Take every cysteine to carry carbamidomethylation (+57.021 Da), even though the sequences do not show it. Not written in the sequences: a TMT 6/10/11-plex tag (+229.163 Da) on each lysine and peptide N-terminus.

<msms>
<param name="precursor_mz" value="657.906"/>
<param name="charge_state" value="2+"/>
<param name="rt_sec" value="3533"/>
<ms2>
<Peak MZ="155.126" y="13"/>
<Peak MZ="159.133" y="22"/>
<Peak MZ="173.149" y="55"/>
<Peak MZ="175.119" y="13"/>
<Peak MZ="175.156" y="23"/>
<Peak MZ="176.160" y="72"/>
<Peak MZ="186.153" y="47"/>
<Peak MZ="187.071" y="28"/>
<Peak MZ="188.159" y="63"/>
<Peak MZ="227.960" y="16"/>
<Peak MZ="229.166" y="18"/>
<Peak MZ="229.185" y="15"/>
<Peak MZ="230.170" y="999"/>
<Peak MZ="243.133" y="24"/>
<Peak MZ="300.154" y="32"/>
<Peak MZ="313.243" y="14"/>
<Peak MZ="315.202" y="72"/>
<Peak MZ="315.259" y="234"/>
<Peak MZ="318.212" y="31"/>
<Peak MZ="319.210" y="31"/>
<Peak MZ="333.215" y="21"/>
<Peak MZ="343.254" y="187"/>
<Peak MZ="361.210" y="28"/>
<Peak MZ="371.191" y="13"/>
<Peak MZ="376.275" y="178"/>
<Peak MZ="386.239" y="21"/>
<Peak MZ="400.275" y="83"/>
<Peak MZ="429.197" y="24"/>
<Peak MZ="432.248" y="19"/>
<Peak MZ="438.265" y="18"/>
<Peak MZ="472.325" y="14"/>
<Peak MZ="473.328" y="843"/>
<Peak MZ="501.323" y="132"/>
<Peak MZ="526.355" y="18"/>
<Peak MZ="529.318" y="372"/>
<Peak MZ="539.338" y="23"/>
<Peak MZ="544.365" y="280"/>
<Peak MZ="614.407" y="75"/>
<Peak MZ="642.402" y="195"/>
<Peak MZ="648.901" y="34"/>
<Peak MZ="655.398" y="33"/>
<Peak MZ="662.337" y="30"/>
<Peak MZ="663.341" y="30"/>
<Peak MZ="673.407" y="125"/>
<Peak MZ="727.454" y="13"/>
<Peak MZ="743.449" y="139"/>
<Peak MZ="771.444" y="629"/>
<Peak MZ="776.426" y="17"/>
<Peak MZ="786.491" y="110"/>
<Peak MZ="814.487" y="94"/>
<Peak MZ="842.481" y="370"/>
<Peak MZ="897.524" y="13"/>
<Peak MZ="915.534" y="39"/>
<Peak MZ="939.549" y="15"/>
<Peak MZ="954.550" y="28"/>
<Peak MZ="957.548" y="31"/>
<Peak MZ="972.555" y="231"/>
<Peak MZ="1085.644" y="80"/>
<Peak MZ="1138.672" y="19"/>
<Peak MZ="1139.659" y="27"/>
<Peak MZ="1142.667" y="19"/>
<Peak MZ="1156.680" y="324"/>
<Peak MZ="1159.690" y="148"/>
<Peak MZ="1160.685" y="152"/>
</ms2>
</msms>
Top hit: IGELEAPK (confident)
Formula: C54[13C]8H105N11[15N]2O17
Calculated mass: 1313.7960 Da
Matched intensity: 78%
Bond coverage: 7 of 7
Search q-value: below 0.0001
Protein match: Titin (sls, Q9I7U4)
Protein's organism: Drosophila melanogaster
Order taken from the database: none
Peaks accounted for:
internal GE 187.071
cleaved tag 230.170
internal EL 243.133
internal GEL 300.154
a1 315.259
b1 343.254
y1 376.275
b2 400.275
internal GELE 429.197
y2 473.328
a3 501.323
y3-H2O 526.355
b3 529.318
y3 544.365
a4 614.407
b4 642.402
precursor-H2O++ 648.901
y4-H2O 655.398
y4 673.407
a5 743.449
b5 771.444
y5 786.491
a6 814.487
b6 842.481
y6-H2O 897.524
y6 915.534
y7-H2O 954.550
y7 972.555

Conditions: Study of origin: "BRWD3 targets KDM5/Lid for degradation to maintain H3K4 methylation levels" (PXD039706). Taxon: Drosophila melanogaster. Experimental condition: material: embryos; time: 18-24 h after egg laying; extract: anti-HA immunoprecipitation; mixed conditions: BRWD3-HA IP and Oregon-R control IP, 3 replicates each. Protease used: trypsin. Tandem mass spectra were obtained on Orbitrap Fusion by means of HCD fragmentation.